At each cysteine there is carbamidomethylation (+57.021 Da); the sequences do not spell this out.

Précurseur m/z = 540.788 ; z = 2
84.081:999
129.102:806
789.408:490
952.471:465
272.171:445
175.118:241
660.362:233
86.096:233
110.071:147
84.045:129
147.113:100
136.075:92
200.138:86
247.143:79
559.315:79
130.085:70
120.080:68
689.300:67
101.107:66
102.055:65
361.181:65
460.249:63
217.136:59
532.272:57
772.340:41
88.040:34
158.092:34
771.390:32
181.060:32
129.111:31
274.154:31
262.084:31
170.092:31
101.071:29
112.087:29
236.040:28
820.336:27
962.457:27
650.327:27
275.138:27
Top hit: KYETVVGER [very strong, 99%]
PTMs: none | Elemental formula: C47H77N13O16 | Calculated mass: 1079.5611 Da | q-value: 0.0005 | Order not shown by the fragments: G7-E8
Assignments: {"y1": 175.118, "y3": 361.181, "y4": 460.249, "y5": 559.315, "y6": 660.362, "y7": 789.408, "y8": 952.471, "y1-NH3": 158.092, "y7-H2O": 771.390, "b2-H2O": 274.154, "b2-NH3": 275.138, "a1": 101.107, "precursor-NH3 2+": 532.272, "imm E-H2O": 84.045, "imm K-NH3": 84.081, "imm E": 102.055, "imm R-NH3": 112.087, "imm R": 129.111, "imm Y": 136.075}

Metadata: The sample under study is from Mytilus edulis. Protease used: trypsin. The measurements were made on Q Exactive.